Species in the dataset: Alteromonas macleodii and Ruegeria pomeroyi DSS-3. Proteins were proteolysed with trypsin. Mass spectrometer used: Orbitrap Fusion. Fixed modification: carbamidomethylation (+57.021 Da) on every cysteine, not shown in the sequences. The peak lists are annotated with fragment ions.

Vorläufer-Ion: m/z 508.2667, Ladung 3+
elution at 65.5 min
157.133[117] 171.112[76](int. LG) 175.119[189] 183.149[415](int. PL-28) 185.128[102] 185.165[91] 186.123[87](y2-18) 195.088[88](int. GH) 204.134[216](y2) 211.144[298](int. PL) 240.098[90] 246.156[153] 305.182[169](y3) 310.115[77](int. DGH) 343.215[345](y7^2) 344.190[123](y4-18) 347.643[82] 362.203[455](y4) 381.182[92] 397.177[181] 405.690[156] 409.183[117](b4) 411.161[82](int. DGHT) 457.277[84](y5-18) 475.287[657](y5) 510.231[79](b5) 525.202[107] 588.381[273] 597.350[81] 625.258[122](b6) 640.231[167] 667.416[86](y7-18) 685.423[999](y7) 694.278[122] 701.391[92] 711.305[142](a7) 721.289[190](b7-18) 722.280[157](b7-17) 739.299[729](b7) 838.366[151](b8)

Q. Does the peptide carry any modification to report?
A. Modifications to report: none.

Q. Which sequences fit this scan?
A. VDGHTDNVPLLGTGK - 99%

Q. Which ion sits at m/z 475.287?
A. What appears at m/z 475.287 is y5, namely the last 5 residues (LGTGK), charge 1+.